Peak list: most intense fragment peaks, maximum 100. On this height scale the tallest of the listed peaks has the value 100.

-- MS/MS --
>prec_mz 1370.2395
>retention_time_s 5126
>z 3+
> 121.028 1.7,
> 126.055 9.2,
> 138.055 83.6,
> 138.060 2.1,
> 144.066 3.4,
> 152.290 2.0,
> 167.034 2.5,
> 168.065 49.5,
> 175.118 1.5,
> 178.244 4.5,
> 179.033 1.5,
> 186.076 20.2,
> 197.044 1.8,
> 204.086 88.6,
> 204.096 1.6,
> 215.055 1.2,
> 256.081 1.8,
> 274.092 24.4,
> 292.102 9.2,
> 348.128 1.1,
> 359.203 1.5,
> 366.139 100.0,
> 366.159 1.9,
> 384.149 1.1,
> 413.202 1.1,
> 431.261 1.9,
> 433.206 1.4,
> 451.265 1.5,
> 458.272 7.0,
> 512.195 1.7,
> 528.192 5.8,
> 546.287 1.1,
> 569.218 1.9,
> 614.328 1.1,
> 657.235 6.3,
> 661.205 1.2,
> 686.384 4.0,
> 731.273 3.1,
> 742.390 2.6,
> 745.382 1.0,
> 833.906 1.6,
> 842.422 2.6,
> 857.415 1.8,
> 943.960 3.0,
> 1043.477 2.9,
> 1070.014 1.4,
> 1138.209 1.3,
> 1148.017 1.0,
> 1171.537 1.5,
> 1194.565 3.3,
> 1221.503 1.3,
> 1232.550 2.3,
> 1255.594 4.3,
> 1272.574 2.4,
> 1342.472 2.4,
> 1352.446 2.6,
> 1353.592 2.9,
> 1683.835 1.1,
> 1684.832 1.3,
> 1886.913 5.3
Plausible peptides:
#1 LAN[Glycan:HexNAc5Hex6Fuc1NeuAc1]LTQGEDQYYLR: very likely
Mass error: +0.8 ppm | Source protein: Clusterin (CLU, P10909) | Precursor neutral mass: 4107.697 Da | Order taken from the database: L1-L4, G7-E8, Y12-L13
Assignments:
- 366.139: HexHexNAc
- 204.086: HexNAc
- 138.055: HexNAc fragment
- 168.065: HexNAc-2H2O
- 274.092: NeuAc-H2O
- 186.076: HexNAc-H2O
- 292.102: NeuAc
- 657.235: HexHexNAcNeuAc
- 528.192: Hex2HexNAc
- 1886.913: Y1
- 144.066: HexNAc fragment
- 943.960: Y1²⁺
- 1043.477: y8
- 742.390: y5
- 842.422: Y0²⁺
- 1272.574: y10
- 857.415: y6
- 512.195: HexHexNAcFuc
- 1171.537: y9
- 175.118: y1
- 451.265: y3
- 1684.832: Y0 isotope
- 614.328: y4
- 1683.835: Y0

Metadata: Organism of origin: Homo sapiens. The sample: material: intervertebral disc; extract: 4M guanidine hydrochloride extract, tryptic peptides; fraction: high pH reversed-phase fraction 2. Proteins were subjected to digestion with trypsin. The peptide ions were fragmented by HCD; the mass spectrometer was Orbitrap Fusion Lumos.